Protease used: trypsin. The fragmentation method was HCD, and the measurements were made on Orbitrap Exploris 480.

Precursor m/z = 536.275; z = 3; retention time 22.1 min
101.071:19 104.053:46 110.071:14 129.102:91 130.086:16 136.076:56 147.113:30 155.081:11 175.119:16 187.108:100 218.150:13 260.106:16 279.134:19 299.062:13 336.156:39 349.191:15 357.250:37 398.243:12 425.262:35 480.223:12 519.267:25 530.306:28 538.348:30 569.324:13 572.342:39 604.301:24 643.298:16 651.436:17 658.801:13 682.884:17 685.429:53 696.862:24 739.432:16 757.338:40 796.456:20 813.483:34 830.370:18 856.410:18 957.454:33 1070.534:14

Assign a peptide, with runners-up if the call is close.
DVGKHITVNYMMAK
Posterior probability: 99%

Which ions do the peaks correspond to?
{"imm M": 104.05, "imm H": 110.07, "y1-18": 129.10, "y1-17": 130.09, "imm Y": 136.08, "y1": 147.11, "a2": 187.11, "y2": 218.15, "y3": 349.19, "b5-18": 519.27, "y10^2": 604.30, "y5": 643.30, "y12^2": 696.86, "y6": 757.34, "y7": 856.41, "y8": 957.45, "y9": 1070.53}

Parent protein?
Tyrosine--tRNA ligase (tyrS, F0RE61, Cellulophaga lytica), residues 139 to 152.

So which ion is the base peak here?
The signal at m/z 187.108 is annotated a2: the first 2 residues (DV), charge 1+, minus CO.

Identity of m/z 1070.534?
The peak at m/z 1070.534 is assigned to y9, which represents the last 9 residues (ITVNYMMAK), charge 1+.